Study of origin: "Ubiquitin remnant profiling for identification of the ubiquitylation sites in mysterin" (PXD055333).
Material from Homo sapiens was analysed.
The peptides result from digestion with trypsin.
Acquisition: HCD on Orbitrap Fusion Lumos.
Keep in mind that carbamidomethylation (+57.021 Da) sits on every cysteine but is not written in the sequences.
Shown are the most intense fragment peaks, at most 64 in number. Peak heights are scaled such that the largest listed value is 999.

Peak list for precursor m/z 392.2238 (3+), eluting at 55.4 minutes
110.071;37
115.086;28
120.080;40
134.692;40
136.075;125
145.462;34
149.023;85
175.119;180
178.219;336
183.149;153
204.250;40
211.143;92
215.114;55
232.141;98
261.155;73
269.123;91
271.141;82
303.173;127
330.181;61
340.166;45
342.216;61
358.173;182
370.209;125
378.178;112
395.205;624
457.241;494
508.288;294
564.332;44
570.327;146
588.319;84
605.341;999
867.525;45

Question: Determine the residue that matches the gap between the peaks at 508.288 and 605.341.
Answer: Measured gap 97.053 versus residue mass 97.053: a match to proline (P).

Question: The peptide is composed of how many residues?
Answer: Its length is 9 residues.

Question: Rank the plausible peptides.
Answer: DK(gg)VIPLYGR (prob. 0.99)

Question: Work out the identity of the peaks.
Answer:
m/z 175.119: y1
m/z 232.141: y2
m/z 395.205: y3
m/z 508.288: y4
m/z 605.341: y5
m/z 303.173: y5++
m/z 358.173: b2
m/z 457.241: b3
m/z 570.327: b4
m/z 215.114: y2-NH3
m/z 378.178: y3-NH3
m/z 588.319: y5-NH3
m/z 330.181: a2
m/z 183.149: int(IP-CO)
m/z 211.143: int(IP)
m/z 342.216: int(K(gg)V)
m/z 136.075: imm. Y

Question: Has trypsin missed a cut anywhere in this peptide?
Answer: None were missed.

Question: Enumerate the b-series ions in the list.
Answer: b2, b3 and b4.

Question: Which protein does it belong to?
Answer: E3 ubiquitin-protein ligase RNF185 (RNF185, Q96GF1), residues 86 to 94.

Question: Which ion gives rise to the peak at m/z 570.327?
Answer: That peak, m/z 570.327, is b4: the first 4 residues (DKVI), charge 1+.